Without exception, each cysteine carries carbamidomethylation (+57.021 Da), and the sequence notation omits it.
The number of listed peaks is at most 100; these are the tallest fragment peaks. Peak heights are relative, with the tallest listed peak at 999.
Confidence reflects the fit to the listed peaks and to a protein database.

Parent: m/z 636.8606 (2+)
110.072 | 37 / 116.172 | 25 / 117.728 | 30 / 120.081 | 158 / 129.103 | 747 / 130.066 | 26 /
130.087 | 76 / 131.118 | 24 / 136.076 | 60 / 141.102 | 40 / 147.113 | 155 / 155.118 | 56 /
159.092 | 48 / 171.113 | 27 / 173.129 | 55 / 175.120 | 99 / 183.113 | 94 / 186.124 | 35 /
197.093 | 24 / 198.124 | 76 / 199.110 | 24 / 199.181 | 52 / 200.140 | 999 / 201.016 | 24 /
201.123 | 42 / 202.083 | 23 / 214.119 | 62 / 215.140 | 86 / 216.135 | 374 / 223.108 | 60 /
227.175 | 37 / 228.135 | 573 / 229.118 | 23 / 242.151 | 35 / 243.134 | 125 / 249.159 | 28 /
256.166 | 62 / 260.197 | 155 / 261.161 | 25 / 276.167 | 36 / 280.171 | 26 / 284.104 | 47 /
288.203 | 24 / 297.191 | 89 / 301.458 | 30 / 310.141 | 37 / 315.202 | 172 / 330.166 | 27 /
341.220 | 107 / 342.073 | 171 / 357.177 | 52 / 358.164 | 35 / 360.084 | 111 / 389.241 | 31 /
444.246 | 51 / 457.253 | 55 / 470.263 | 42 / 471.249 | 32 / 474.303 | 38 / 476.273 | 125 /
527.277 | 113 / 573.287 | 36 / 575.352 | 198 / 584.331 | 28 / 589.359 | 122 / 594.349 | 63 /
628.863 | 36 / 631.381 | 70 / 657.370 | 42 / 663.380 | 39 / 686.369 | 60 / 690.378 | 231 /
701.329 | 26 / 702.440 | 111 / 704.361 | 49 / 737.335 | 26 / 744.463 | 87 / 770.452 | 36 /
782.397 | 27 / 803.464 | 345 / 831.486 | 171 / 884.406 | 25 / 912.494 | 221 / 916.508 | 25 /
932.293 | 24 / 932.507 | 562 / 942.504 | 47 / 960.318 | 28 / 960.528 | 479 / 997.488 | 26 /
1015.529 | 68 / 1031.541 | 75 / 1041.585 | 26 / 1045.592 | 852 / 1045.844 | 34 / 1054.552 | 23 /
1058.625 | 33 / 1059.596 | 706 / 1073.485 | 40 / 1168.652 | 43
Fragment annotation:
175.120 y1
200.140 a2
228.135 b2
288.203 y2
330.166 int. LDT
341.220 b3
358.164 int. ELD
470.263 b4
471.249 int. IELD
474.303 y4
575.352 y5
690.378 y6
782.397 b7-17
803.464 y7
932.507 y8
1045.592 y9
Interpretation: NIIELDTSVIR
Confidence: high, 99%
Precursor mass error: -1.5 ppm
Share of listed intensity explained: 37%
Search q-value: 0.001
Order taken from the database: N1-I2, S8-V9

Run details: Organism: Danio rerio. Proteins were proteolysed with trypsin. Run on Q Exactive HF, fragmented with HCD.